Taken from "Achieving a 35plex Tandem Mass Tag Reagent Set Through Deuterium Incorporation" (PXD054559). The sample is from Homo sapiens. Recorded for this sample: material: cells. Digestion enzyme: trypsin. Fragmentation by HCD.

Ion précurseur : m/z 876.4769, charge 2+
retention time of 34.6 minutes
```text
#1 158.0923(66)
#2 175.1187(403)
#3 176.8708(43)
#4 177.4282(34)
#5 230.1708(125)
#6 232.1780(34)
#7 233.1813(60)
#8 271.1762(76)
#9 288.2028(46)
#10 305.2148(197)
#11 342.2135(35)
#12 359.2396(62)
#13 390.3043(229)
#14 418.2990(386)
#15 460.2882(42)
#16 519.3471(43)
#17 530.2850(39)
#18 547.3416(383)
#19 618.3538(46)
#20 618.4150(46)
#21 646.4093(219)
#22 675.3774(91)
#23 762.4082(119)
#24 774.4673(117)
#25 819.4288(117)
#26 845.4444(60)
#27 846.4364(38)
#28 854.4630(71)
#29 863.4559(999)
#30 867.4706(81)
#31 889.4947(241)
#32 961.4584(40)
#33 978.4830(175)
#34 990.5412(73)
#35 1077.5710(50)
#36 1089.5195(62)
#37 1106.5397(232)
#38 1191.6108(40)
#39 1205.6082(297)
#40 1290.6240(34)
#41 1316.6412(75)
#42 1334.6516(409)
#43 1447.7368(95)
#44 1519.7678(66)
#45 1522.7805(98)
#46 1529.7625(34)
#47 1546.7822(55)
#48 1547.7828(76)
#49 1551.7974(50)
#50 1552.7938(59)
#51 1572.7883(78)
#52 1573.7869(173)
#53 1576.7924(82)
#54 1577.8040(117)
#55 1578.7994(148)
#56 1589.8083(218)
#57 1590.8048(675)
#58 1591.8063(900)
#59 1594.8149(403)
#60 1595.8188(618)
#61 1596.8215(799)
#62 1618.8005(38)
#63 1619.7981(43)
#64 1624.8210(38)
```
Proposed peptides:
- (tmtpro)-IEVQDTSGGTTALR (confidence 99%)
PTMs: a TMTpro tag on the N-terminus; Molecular formula: C67[13C]7H127N19[15N]2O27; Precursor mass error: +0.4 ppm; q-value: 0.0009; Source protein: DNA damage-binding protein 1 (DDB1, Q16531); Protein positions: 740-753; Protein's organism: Homo sapiens; Neutral mass: 1750.939 Da
Marked peaks: 158.0923 y1-17, 175.1187 y1, 271.1762 y2-17, 288.2028 y2, 305.2148 whole tag, 342.2135 y3-17, 359.2396 y3, 390.3043 a1, 418.2990 b1, 460.2882 y4, 519.3471 a2, 547.3416 b2, 618.3538 y6, 618.4150 a3, 646.4093 b3, 675.3774 y7, 762.4082 y8, 774.4673 b4, 845.4444 y9-18, 846.4364 y9-17, 863.4559 y9, 867.4706 precursor-18^2, 889.4947 b5, 961.4584 y10-17, 978.4830 y10, 990.5412 b6, 1077.5710 b7, 1089.5195 y11-17, 1106.5397 y11, 1191.6108 b9, 1205.6082 y12, 1316.6412 y13-18, 1334.6516 y13